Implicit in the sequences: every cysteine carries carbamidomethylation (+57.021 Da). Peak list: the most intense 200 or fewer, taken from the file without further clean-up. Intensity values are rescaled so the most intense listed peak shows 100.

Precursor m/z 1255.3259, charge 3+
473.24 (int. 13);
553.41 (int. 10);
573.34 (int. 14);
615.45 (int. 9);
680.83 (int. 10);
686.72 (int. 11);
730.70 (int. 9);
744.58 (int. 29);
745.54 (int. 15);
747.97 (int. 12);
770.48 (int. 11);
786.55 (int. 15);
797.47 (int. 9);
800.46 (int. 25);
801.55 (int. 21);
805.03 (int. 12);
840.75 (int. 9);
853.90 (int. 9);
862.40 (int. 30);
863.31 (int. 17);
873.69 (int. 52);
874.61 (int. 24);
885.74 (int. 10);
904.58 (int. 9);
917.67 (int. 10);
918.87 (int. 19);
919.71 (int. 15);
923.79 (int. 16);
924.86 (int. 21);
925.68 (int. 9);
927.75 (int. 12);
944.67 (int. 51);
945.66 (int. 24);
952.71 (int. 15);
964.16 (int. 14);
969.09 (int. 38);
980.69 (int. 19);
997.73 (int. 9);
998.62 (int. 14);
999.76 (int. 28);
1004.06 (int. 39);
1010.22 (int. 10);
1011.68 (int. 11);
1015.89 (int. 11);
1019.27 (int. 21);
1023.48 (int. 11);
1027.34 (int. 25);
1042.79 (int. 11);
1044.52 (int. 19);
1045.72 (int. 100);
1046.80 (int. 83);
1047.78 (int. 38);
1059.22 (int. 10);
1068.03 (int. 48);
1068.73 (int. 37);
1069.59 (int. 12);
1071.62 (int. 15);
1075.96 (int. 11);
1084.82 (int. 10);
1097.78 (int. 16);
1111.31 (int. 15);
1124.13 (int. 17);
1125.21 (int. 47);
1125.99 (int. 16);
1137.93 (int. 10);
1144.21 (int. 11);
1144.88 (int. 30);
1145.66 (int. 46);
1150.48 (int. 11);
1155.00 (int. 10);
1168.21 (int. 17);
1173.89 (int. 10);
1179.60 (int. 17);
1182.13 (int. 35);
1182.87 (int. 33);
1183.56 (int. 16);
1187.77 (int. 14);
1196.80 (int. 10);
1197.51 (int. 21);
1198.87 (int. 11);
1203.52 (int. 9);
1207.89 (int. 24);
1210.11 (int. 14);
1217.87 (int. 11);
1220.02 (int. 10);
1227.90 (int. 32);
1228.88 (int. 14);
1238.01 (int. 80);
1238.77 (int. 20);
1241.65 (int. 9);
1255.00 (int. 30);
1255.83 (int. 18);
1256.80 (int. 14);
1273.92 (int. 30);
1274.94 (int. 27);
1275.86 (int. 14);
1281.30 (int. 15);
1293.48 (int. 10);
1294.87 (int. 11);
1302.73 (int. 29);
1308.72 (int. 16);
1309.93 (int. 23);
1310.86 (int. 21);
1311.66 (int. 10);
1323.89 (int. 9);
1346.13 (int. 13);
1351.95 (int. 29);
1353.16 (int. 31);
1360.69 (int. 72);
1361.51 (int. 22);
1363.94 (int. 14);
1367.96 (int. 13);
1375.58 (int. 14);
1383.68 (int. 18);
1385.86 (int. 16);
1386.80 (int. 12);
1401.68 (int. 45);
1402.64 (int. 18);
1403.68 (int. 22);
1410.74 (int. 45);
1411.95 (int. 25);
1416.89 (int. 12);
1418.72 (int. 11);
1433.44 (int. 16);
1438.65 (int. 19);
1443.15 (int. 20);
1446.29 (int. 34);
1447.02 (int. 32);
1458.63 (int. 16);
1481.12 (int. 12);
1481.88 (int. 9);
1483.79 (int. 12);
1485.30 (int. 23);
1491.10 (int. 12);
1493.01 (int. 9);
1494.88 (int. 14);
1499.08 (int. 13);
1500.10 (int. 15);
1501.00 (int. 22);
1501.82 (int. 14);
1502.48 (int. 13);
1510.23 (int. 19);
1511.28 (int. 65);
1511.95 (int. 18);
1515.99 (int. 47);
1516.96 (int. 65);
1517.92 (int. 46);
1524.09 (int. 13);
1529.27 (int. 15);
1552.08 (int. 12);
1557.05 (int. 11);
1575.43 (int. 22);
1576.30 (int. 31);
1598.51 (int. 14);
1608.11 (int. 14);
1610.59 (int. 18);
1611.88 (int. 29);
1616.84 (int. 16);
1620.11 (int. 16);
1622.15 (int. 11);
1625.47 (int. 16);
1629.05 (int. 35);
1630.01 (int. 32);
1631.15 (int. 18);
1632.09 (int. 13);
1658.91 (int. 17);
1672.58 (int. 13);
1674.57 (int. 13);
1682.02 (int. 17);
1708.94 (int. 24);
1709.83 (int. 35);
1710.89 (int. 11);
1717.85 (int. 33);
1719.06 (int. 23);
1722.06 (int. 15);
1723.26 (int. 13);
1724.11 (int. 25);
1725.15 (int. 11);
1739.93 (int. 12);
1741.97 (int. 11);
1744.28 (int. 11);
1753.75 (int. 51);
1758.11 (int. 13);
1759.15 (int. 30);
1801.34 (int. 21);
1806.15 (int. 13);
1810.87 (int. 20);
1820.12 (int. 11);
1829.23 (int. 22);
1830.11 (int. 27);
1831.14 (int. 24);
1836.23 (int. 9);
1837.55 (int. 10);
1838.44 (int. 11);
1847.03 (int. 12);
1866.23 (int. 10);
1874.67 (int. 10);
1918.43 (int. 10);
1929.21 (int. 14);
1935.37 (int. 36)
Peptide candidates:
1. LN(+0.98)GGAMRVPTPN(+0.98)VSLVDLVAELNQEVTAEEVNAALK | low
2. LN(+0.98)GGAMR(+0.98)VPTPNVSLVDLVAELNQEVTAEEVNAALK | very low
3. LNGGAMR(+0.98)VPTPN(+0.98)VSLVDLVAELNQEVTAEEVNAALK | very low
From protein: Glyceraldehyde-3-phosphate dehydrogenase 1 (gapA, P09124); Residues: 227-262; Species: Bacillus subtilis
Annotated peaks (top candidate):
615.45  y6
744.58  y7
745.54  y7 isotope
800.46  b8
873.69  y8
874.61  y8 isotope
944.67  y9
945.66  y9 isotope
998.62  b10
1004.06  b20++
1045.72  y10
1046.80  y10 isotope
1068.73  b21++
1125.21  b22++
1144.88  y11
1182.13  b23++
1273.92  y12
1274.94  y12 isotope
1309.93  b13
1360.69  b26++
1401.68  y13
1402.64  y13 isotope
1410.74  b27++
1446.29  b28++
1515.99  y14
1575.43  b30++
1610.59  y30++
1629.05  y15
1630.01  y15 isotope
1682.02  b32++
1717.85  b33++
1724.11  b17
1725.15  b17 isotope
1758.11  y16
1829.23  y17
1830.11  y17 isotope

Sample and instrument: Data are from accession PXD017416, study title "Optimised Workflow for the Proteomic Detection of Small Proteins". Taxon: Bacillus subtilis subsp. subtilis str. 168. Enzymatic digestion was performed using trypsin. The data were collected using CID fragmentation. Fragment tolerance: 0.5 m/z.